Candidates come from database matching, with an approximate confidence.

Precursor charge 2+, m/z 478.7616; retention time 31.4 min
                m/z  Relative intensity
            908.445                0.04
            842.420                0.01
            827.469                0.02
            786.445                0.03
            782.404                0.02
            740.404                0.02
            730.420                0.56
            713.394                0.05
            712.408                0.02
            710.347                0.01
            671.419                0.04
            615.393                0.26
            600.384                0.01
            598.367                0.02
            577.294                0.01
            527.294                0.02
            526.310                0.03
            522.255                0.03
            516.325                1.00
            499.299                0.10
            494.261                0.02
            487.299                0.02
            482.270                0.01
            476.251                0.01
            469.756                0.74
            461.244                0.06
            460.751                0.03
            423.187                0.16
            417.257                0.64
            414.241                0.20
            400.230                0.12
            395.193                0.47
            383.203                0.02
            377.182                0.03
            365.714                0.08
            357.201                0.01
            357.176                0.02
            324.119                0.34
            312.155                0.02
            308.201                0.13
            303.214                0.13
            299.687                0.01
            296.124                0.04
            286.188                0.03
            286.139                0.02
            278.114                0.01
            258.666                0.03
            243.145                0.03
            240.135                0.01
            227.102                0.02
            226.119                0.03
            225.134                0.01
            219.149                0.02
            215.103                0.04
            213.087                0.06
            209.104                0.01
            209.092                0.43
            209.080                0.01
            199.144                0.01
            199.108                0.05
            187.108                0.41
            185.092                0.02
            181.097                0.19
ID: EPDVVNKR (confidence 99%)
PTMs: none | Intensity explained: 82% | Bonds covered: 7 of 7 | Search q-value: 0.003 | Neutral mass: 955.509 Da | Cleavage: one end was not made by the enzyme
Ion assignments:
185.092 → int. PD-CO
187.108 → int. DV-CO
199.108 → a2
199.144 → int. VV
209.092 → b2-H2O
213.087 → int. PD
215.103 → int. DV
227.102 → b2
243.145 → int. NK
258.666 → y4(2+)
286.188 → y2-NH3
299.687 → y5-NH3(2+)
303.214 → y2
308.201 → y5(2+)
312.155 → int. PDV
324.119 → b3-H2O
357.201 → y6-NH3(2+)
365.714 → y6(2+)
400.230 → y3-NH3
414.241 → y7(2+)
417.257 → y3
423.187 → b4-H2O
469.756 → p-H2O(2+)
499.299 → y4-NH3
516.325 → y4
522.255 → b5-H2O
598.367 → y5-NH3
615.393 → y5
712.408 → y6-H2O
713.394 → y6-NH3
730.420 → y6
782.404 → b7
827.469 → y7

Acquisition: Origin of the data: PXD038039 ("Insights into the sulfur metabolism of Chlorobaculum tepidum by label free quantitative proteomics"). The sample was prepared from Chlorobaculum tepidum TLS. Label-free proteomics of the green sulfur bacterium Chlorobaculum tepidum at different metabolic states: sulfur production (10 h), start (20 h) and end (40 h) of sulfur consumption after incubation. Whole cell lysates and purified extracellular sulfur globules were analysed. Sample conditions: material: extracellular sulfur globules; time: 20 hours post incubation. Digestion enzyme: trypsin. Fragmentation mode: HCD.